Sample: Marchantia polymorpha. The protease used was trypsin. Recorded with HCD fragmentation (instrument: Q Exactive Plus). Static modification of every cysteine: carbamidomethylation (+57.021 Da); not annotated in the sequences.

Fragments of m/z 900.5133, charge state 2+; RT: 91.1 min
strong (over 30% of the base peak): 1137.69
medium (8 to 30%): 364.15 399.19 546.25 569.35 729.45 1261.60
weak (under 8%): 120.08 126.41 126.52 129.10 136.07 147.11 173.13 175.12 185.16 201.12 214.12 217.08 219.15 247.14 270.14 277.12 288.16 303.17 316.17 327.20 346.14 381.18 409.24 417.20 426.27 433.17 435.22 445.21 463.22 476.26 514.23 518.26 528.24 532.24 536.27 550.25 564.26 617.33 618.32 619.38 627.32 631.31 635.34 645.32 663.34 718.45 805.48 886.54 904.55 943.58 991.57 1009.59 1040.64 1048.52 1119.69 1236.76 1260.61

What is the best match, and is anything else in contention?
SISEFVPPTLPIVSVSK, probability 0.99

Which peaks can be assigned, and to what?
m/z 120.08: Imm-F
m/z 129.10: y1-H2O
m/z 147.11: y1
m/z 173.13: a2
m/z 201.12: b2
m/z 217.08: internal SE
m/z 219.15: internal FV-CO
m/z 247.14: internal FV
m/z 270.14: b3-H2O
m/z 277.12: internal EF
m/z 288.16: b3
m/z 346.14: internal SEF-H2O
m/z 364.15: internal SEF
m/z 399.19: b4-H2O
m/z 409.24: internal PPTL
m/z 417.20: b4
m/z 463.22: internal SEFV
m/z 536.27: a5
m/z 546.25: b5-H2O
m/z 564.26: b5
m/z 569.35: y11++
m/z 619.38: internal PPTLPI
m/z 635.34: a6
m/z 645.32: b6-H2O
m/z 663.34: b6
m/z 729.45: y7
m/z 943.58: y9
m/z 1040.64: y10
m/z 1119.69: y11-H2O
m/z 1137.69: y11
m/z 1236.76: y12

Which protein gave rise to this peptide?
Glycerol-3-phosphate dehydrogenase [NAD(+)] (AXG93_1877s1070, A0A176VRQ6), residues 364 to 380.

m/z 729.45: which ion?
What appears at m/z 729.45 is y7, namely the last 7 residues (PIVSVSK), charge 1+.

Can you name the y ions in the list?
y1, y7, y9, y10, y11 and y12.